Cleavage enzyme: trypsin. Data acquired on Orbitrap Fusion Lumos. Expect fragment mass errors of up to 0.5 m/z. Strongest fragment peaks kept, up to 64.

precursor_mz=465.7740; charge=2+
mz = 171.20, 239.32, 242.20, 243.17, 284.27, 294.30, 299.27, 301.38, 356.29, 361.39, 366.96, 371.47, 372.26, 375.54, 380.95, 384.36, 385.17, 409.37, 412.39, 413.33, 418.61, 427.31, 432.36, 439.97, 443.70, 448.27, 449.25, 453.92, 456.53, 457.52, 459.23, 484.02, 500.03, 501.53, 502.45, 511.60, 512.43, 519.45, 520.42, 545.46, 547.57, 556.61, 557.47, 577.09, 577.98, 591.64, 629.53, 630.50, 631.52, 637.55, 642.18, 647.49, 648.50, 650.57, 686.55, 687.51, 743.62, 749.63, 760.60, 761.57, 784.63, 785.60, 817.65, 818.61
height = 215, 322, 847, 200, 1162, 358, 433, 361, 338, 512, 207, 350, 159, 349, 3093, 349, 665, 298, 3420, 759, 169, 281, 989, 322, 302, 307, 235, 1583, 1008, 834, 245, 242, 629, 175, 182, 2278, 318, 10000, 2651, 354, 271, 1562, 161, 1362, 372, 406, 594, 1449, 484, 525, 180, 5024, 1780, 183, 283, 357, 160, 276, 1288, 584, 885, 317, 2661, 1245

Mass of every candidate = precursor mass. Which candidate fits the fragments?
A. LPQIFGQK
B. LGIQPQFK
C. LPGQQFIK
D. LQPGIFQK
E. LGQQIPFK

Answer: B (LGIQPQFK).

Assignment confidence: high, 99%
Fragment annotation:
171.20  b2
284.27  b3
294.30  y2
380.95  y6^2+
384.36  a4
409.37  y7^2+
412.39  b4
413.33  b4 iso1
502.45  y4-NH3
519.45  y4
520.42  y4 iso1
630.50  y5-NH3
631.52  y5-NH3 iso1
637.55  b6
647.49  y5
648.50  y5 iso1
760.60  y6
761.57  y6 iso1
784.63  b7
785.60  b7 iso1
817.65  y7
818.61  y7 iso1